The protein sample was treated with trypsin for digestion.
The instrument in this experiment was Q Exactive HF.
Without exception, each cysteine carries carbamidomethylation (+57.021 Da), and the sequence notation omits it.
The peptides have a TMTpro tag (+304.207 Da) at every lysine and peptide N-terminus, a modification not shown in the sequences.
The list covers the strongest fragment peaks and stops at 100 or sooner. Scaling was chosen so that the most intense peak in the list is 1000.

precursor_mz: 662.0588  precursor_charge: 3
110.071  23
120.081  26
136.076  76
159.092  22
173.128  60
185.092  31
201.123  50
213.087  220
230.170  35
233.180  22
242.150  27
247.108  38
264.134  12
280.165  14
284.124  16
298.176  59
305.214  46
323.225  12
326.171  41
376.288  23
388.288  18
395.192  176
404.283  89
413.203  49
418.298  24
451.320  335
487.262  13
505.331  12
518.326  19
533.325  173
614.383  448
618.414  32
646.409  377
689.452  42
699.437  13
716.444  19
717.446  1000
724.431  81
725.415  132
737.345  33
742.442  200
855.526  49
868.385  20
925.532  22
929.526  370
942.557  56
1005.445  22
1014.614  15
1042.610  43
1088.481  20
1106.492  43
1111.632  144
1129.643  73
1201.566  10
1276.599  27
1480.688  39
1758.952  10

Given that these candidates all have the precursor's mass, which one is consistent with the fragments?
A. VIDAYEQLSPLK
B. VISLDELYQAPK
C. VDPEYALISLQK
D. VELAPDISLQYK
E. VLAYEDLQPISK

The answer is VELAPDISLQYK, option D. Matched fragment ions of the b and y series: 2 for A, 2 for B, 2 for C, 12 for D and 2 for E.

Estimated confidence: secure
Matched peaks:
136.076,immonium Y
173.128,internal-IS-CO
185.092,internal-PD-CO
201.123,internal-IS
213.087,internal-PD
242.150,internal-LQ
284.124,internal-APD
305.214,intact tag
326.171,internal-PDI
376.288,a1
404.283,b1
413.203,internal-PDIS
451.320,y1
505.331,a2
533.325,b2
614.383,y2
618.414,a3
646.409,b3
689.452,a4
699.437,b4-H2O
717.446,b4
724.431,y3-H2O
725.415,y3-NH3
742.442,y3
855.526,y4
925.532,y5-NH3
929.526,b6
942.557,y5
1014.614,a7
1042.610,b7
1111.632,b8-H2O
1129.643,b8